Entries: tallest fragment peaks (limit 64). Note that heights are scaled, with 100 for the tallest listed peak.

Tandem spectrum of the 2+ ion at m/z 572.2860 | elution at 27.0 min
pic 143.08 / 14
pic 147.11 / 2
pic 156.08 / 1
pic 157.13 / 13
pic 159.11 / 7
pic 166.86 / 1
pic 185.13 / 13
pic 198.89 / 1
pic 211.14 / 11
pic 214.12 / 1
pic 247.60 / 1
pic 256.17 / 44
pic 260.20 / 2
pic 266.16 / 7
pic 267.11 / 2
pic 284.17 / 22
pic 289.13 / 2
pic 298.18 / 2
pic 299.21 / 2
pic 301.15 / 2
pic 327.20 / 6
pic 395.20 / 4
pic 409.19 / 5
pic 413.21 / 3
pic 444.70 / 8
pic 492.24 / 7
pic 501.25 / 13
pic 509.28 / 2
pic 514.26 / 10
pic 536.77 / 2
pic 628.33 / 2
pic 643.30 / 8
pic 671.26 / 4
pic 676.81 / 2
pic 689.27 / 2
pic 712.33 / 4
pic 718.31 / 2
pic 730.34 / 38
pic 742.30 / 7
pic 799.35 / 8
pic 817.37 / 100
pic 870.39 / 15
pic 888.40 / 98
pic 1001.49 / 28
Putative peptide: AALASSETEHK
Confidence in the match: very strong, 99%
Modified residues: none
Error: +0.6 ppm
Intensity explained: 90%
Backbone bonds with an ion: 10 of 10
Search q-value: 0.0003
Fragment matches:
mz,ion
147.11,y1
284.17,y2
413.21,y3
514.26,y4
643.30,y5
730.34,y6
817.37,y7
409.19,y7^2
888.40,y8
444.70,y8^2
1001.49,y9
501.25,y9^2
536.77,y10^2
143.08,b2
256.17,b3
327.20,b4
266.16,y2-H2O
395.20,y3-H2O
712.33,y6-H2O
799.35,y7-H2O
870.39,y8-H2O
492.24,y9-H2O^2
299.21,a4
157.13,int(AL-CO)
185.13,int(AL)
267.11,int(EH)

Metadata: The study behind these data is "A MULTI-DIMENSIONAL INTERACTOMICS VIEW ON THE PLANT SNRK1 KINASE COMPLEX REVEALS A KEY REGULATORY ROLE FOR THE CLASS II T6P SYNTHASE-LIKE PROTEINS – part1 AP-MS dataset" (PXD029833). Sample: Arabidopsis thaliana. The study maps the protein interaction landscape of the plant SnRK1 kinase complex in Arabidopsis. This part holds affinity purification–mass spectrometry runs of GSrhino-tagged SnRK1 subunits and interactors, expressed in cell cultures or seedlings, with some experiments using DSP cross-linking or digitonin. The protease here was trypsin.